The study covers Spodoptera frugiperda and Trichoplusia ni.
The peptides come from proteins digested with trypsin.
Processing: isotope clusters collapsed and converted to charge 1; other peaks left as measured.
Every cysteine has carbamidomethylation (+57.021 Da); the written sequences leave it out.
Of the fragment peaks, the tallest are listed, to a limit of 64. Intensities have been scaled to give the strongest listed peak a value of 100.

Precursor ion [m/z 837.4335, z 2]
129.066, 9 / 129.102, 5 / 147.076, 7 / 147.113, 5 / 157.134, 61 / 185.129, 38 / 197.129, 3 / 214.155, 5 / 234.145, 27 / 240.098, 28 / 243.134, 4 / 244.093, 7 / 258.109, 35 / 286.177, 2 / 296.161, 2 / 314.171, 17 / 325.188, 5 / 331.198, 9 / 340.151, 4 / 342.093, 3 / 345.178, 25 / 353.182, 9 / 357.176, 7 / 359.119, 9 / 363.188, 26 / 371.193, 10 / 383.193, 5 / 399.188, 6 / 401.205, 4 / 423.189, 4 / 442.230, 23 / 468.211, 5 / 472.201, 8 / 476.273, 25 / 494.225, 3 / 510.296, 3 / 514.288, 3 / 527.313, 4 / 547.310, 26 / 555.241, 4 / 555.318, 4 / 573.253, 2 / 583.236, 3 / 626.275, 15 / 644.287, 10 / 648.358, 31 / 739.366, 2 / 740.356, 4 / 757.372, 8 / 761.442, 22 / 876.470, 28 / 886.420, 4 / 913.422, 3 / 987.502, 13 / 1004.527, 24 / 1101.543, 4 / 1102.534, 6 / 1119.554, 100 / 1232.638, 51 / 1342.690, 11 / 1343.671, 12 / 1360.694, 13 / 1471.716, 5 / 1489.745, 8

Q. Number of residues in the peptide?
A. Peptide length = 15 residues.

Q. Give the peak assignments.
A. 147.113: y(1); 234.145: y(2); 363.188: y(3); 476.273: y(4); 547.310: y(5); 648.358: y(6); 761.442: y(7); 876.470: y(8); 1004.527: y(9); 1119.554: y(10); 1232.638: y(11); 1360.694: y(12); 1489.745: y(13); 185.129: b(2); 314.171: b(3); 442.230: b(4); 555.318: b(5); 913.422: b(8); 129.102: y(1)-H2O; 345.178: y(3)-H2O; 987.502: y(9)-NH3; 1101.543: y(10)-H2O; 1102.534: y(10)-NH3; 1342.690: y(12)-H2O; 1343.671: y(12)-NH3; 296.161: b(3)-H2O; 157.134: a(2); 286.177: a(3); 240.098: internal EQ-H2O; 243.134: internal IE; 244.093: internal DQ; 258.109: internal EQ; 353.182: internal IEQ-H2O; 357.176: internal QID; 359.119: internal DQD; 371.193: internal IEQ; 401.205: internal DLTA; 472.201: internal IDQD

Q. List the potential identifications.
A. AIEQIDQDLTAIESK - 99%

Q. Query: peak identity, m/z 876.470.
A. m/z 876.470 represents y(8), namely the last 8 residues (DLTAIESK), charge 1+.

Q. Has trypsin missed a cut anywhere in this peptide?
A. Zero missed sites.

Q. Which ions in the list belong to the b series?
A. b2, b3, b4, b5 and b8.